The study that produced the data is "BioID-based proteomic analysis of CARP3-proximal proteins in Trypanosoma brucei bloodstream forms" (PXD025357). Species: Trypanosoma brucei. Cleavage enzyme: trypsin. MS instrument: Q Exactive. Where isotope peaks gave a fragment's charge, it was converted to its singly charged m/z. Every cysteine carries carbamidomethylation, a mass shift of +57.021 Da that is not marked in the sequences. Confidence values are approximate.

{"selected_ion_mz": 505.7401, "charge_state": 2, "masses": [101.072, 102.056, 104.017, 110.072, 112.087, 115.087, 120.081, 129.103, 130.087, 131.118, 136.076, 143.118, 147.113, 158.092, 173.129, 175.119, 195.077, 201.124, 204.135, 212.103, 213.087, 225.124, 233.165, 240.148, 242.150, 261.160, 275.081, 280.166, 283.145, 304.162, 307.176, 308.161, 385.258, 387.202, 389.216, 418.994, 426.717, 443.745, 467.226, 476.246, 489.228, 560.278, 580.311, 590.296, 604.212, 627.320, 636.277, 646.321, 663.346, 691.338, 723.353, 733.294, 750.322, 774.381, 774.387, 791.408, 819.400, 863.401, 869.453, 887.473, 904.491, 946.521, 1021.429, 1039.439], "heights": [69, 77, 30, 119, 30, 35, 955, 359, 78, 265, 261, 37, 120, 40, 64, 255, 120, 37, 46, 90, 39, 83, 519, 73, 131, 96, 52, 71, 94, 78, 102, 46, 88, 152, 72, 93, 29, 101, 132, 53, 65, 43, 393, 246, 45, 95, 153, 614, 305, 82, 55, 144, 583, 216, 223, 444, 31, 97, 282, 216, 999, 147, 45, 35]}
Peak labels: 101.07 immonium Q; 120.08 immonium F; 129.10 y(1)-H2O; 130.09 y(1)-NH3; 147.11 y(1); 233.17 a(2); 261.16 b(2); 389.22 y(3); 476.25 y(4); 636.28 y(5); 733.29 y(6)-NH3; 750.32 y(6); 863.40 y(7)
Peptide: FLNCSNQK, secure, 99%
Elemental formula: C42H67N13O14S
Calculated mass: 1009.4651 Da
Bonds covered: 6 of 7
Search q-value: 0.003
Species: Trypanosoma brucei
Observed mass: 1009.466 Da